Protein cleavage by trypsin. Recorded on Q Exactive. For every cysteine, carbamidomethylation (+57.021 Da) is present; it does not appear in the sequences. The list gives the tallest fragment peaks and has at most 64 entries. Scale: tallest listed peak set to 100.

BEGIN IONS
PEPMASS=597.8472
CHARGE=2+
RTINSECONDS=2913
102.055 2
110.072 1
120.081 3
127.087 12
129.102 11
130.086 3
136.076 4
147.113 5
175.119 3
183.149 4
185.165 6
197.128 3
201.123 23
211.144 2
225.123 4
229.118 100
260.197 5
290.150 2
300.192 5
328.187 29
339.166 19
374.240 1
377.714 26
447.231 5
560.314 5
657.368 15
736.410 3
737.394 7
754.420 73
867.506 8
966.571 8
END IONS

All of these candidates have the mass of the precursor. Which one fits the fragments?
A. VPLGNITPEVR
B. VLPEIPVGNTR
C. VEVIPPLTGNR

(C)

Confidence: 99%
Labelled peaks:
175.119 y1
447.231 y4
560.314 y5
657.368 y6
754.420 y7
377.714 y7(2+)
867.506 y8
966.571 y9
229.118 b2
328.187 b3
736.410 y7-H2O
737.394 y7-NH3
201.123 a2
300.192 a3
183.149 internal-IP-CO
211.144 internal-IP
102.055 E immonium